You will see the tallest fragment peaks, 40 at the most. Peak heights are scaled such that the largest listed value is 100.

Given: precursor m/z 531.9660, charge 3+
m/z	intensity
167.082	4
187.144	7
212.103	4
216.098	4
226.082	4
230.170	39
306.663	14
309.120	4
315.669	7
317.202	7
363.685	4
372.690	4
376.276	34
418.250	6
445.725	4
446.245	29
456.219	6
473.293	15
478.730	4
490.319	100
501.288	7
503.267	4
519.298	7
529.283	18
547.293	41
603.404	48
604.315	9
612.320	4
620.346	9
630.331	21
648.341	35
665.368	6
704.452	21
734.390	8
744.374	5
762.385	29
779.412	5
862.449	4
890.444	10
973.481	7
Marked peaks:
- internal TN, 216.098
- whole tag, 230.170
- b1, 317.202
- y1, 376.276
- a2, 418.250
- b2, 446.245
- y2-NH3, 473.293
- y2, 490.319
- a3, 519.298
- b3-H2O, 529.283
- b3, 547.293
- y3, 603.404
- a4, 620.346
- b4-H2O, 630.331
- b4, 648.341
- y4, 704.452
- a5, 734.390
- b5-H2O, 744.374
- b5, 762.385
- a6, 862.449
- b6, 890.444
- b7-H2O, 973.481
Rank 1: (tmt)-SETTNQTLNK(tmt), near certain, 99%
Modified residues: a TMT 6/10/11-plex tag on the N-terminus and a TMT 6/10/11-plex tag on K10
Formula: C61[13C]8H118N16[15N]2O24
Calculated monoisotopic mass: 1592.8775 Da
Explained intensity: 83%
Protein match: TIP41-like protein (Dmel\CG9578, Q9W5W6)
Neutral mass: 1592.876 Da

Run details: The sample was taken from Drosophila melanogaster. The study asks how the skeletal muscle proteome of Drosophila changes with age, as part of work on the ubiquitin-conjugating enzyme UBE2D/eff in proteostasis. Thoraces from young (1-week) and old (8-week) male w1118 flies (5 biological replicates each) were TMT-labelled, pooled and fractionated, so every run holds all samples. Peptides were generated by digestion with trypsin. Mass spectrometer Orbitrap Fusion, fragmentation HCD.